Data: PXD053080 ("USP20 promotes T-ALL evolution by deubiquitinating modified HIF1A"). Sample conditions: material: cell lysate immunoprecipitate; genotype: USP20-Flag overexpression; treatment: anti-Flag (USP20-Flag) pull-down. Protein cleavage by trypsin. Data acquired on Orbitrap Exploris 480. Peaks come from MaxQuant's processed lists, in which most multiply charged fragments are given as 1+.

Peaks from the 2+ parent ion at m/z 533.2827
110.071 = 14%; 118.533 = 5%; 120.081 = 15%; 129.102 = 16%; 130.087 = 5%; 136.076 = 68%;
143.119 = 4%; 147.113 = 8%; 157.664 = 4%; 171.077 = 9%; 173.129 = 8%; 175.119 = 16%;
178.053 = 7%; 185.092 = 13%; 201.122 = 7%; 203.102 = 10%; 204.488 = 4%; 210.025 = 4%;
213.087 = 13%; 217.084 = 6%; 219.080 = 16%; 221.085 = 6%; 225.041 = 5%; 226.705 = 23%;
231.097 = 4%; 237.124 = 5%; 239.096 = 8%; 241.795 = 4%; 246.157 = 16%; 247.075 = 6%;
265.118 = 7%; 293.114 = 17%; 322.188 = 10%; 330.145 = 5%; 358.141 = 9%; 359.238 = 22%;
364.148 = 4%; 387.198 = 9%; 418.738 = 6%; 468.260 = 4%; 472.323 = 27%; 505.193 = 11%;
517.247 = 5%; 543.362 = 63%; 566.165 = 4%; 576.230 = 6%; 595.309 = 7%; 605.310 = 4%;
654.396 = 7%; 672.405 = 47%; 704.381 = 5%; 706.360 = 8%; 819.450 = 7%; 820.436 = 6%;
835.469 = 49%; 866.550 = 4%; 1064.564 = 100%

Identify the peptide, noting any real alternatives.
ETYEALLAR
ID confidence: firm

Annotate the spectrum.
136.076 = imm(Y), 175.119 = y1, 203.102 = a2, 213.087 = b2-H2O, 231.097 = b2, 237.124 = internal TY-CO, 246.157 = y2, 265.118 = internal TY, 293.114 = internal YE, 359.238 = y3, 364.148 = internal YEA, 472.323 = y4, 505.193 = b4-H2O, 543.362 = y5, 576.230 = b5-H2O, 654.396 = y6-H2O, 672.405 = y6, 835.469 = y7

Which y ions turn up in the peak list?
y1, y2, y3, y4, y5, y6 and y7.

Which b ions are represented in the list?
b2.

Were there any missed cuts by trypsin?
No.

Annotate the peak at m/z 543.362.
That peak, m/z 543.362, is y5: the last 5 residues (ALLAR), charge 1+.